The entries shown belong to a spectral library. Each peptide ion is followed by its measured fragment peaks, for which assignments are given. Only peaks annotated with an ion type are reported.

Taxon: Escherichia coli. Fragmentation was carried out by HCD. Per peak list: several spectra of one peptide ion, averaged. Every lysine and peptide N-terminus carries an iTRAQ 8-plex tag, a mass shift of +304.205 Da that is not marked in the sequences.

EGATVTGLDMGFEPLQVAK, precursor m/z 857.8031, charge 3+
101.072 (Intensität 29) (imm Q)
104.054 (Intensität 37) (imm M)
183.150 (Intensität 56) (int(PL-28))
211.145 (Intensität 32) (int(PL))
305.211 (Intensität 30) (tag ion)
339.204 (Intensität 61) (int(PLQ))
387.190 (Intensität 27) (int(TGLD))
434.255 (Intensität 40) (b1)
451.317 (Intensität 98) (y1)
480.314 (Intensität 19) (y6^2+)
522.355 (Intensität 100) (y2)
562.312 (Intensität 27) (b3)
621.425 (Intensität 56) (y3)
663.361 (Intensität 35) (b4)
749.484 (Intensität 23) (y4)
762.431 (Intensität 55) (b5)
863.474 (Intensität 24) (b6)
920.498 (Intensität 39) (b7)
959.621 (Intensität 73) (y6)
1033.584 (Intensität 19) (b8)
1148.613 (Intensität 61) (b9)
1336.670 (Intensität 22) (b11)
1612.780 (Intensität 20) (b13)
ID confidence: 99%

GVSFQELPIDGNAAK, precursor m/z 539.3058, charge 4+
101.072 (Intensität 22) (imm Q)
102.056 (Intensität 18) (imm E)
305.211 (Intensität 20) (tag ion)
326.172 (Intensität 23) (int(PID))
362.232 (Intensität 43) (b1)
433.308 (Intensität 17) (a2)
451.317 (Intensität 100) (y1)
461.301 (Intensität 41) (b2)
522.355 (Intensität 39) (y2)
530.324 (Intensität 37) (b3-18)
548.333 (Intensität 42) (b3)
695.403 (Intensität 16) (b4)
823.462 (Intensität 16) (b5)
952.506 (Intensität 37) (b6)
1065.590 (Intensität 14) (b7)
ID confidence: 99%